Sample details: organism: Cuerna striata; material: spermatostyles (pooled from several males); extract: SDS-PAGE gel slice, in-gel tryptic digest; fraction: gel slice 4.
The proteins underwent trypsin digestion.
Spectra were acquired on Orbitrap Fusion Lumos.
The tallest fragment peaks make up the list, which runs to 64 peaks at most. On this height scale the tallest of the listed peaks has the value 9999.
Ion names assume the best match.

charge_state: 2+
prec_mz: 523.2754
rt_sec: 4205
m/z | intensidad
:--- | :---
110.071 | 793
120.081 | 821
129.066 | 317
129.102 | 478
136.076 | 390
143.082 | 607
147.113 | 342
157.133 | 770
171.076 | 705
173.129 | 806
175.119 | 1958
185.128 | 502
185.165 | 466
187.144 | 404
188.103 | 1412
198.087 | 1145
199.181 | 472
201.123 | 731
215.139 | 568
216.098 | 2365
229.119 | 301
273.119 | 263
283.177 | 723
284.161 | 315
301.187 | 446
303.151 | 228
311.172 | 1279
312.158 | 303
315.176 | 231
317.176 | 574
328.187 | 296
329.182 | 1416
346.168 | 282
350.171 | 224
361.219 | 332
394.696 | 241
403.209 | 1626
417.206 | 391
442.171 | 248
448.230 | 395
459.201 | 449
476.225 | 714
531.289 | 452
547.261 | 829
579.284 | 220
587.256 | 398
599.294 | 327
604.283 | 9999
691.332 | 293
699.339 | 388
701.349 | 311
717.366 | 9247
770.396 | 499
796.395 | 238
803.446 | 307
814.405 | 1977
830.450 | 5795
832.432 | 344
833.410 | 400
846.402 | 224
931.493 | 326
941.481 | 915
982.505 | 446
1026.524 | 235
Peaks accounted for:
ion	m/z
y1 +R	175.119
y3 +WD	476.225
y4 +A	547.261
y5 +G	604.283
y6 +I	717.366
y7 +L	830.450
y8 +T	931.493
b2 +NT	216.098
b3 +L	329.182
y2-NH3	273.119
y3-NH3	459.201
y5-NH3	587.256
b2-H2O	198.087
b3-H2O	311.172
b3-NH3	312.158
a2	188.103
a3	301.187
int(GA)	129.066
int(TL-CO)	187.144
int(TL)	215.139
Best candidate: NTLIGAWDR
Conf.: near certain
Mods: none
Mass error: +1.0 ppm
Matched intensity: 64%
Bond coverage: 7 of 8
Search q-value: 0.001
Protein match: Mitochondrial-processing peptidase subunit beta (g.26414, A0A1B6GLP2)
Position in protein: 301-309
Cleavage: one end was not made by the enzyme
Order not shown by the fragments: W7-D8